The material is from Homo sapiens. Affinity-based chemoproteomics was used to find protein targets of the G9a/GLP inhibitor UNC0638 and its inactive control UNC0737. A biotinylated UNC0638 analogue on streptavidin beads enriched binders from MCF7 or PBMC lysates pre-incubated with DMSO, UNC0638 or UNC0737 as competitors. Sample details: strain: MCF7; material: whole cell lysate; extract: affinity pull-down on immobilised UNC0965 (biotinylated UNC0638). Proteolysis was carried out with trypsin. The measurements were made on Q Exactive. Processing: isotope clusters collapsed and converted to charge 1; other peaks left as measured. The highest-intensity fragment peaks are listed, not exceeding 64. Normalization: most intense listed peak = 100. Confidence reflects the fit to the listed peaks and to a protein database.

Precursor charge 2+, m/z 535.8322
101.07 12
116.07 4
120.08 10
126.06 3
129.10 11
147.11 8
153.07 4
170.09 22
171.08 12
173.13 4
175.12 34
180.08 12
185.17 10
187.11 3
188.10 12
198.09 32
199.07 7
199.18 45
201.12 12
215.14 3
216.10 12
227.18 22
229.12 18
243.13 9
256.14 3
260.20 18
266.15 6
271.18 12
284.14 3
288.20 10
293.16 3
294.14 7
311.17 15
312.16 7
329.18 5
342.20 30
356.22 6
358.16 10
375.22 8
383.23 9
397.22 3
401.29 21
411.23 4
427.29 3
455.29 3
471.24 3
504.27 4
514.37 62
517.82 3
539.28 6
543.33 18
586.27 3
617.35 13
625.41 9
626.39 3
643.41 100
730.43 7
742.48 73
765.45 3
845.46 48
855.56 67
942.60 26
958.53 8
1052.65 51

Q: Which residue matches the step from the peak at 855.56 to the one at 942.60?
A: Peak-to-peak difference 87.04; matches serine (S), residue mass 87.03.

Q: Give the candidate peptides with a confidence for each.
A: QSLVELLIR (secure)

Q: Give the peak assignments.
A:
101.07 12 a1
116.07 4 ?
120.08 10 ?
126.06 3 ?
129.10 11 ?
147.11 8 ?
153.07 4 ?
170.09 22 ?
171.08 12 ?
173.13 4 int. SL-CO
175.12 34 y1
180.08 12 ?
185.17 10 ?
187.11 3 ?
188.10 12 a2
198.09 32 b2-H2O
199.07 7 b2-NH3
199.18 45 int. LL-CO
201.12 12 int. SL
215.14 3 int. EL-CO
216.10 12 b2
227.18 22 int. LL
229.12 18 int. VE
243.13 9 int. EL
256.14 3 ?
260.20 18 ?
266.15 6 ?
271.18 12 y2-NH3
284.14 3 ?
288.20 10 y2
293.16 3 ?
294.14 7 ?
311.17 15 b3-H2O
312.16 7 b3-NH3
329.18 5 b3
342.20 30 int. LVE
356.22 6 int. ELL
358.16 10 ?
375.22 8 ?
383.23 9 ?
397.22 3 ?
401.29 21 y3
411.23 4 b4-NH3
427.29 3 ?
455.29 3 int. LVEL
471.24 3 ?
504.27 4 ?
514.37 62 y4
517.82 3 ?
539.28 6 b5-H2O
543.33 18 ?
586.27 3 ?
617.35 13 ?
625.41 9 y5-H2O
626.39 3 y5-NH3
643.41 100 y5
730.43 7 ?
742.48 73 y6
765.45 3 b7-H2O
845.46 48 ?
855.56 67 y7
942.60 26 y8
958.53 8 ?
1052.65 51 ?